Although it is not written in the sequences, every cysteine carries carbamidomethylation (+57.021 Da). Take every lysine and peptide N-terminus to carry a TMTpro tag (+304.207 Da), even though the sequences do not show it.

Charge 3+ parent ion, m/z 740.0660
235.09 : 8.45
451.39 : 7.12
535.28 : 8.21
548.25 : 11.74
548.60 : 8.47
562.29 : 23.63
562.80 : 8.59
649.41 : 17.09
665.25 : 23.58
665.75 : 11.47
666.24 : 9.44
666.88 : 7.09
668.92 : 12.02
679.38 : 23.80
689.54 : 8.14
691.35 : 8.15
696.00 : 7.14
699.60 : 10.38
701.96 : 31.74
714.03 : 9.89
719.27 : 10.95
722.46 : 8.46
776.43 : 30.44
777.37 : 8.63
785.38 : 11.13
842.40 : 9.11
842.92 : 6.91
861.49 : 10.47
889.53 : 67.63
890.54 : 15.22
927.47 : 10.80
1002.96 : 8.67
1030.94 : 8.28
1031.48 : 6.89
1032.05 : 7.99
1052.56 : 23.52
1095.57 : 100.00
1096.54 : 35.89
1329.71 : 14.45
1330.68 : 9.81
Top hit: DDIAGLPHPAYDLITFR (secure, 99%)
Calculated monoisotopic mass: 2217.1755 Da
Explained intensity: 60%
Bonds covered: 6 of 16
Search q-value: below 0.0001
Taxon: Streptomyces formicae
Precursor neutral mass: 2217.176 Da
Marked peaks:
ion	m/z
y5	649.41
y7	927.47
y9	1095.57
y9²⁺	548.25
y11	1329.71
y11²⁺	665.25
y15²⁺	842.92
b2	535.28
b5	776.43
b6	889.53
b8²⁺	562.80
b12²⁺	785.38
a4	691.35
a6	861.49
b5 iso1	777.37
b6 iso1	890.54
y9 iso1	1096.54
y11 iso1	1330.68

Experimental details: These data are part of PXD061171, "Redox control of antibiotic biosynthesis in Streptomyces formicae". The sample was obtained from Streptomyces formicae. Conditions of this sample: material: whole-cell biomass; medium: SFM agar; time: 5 days growth. The proteins underwent trypsin digestion. How were the spectra acquired? On Orbitrap Eclipse, using CID. Fragment tolerance: 0.5 m/z.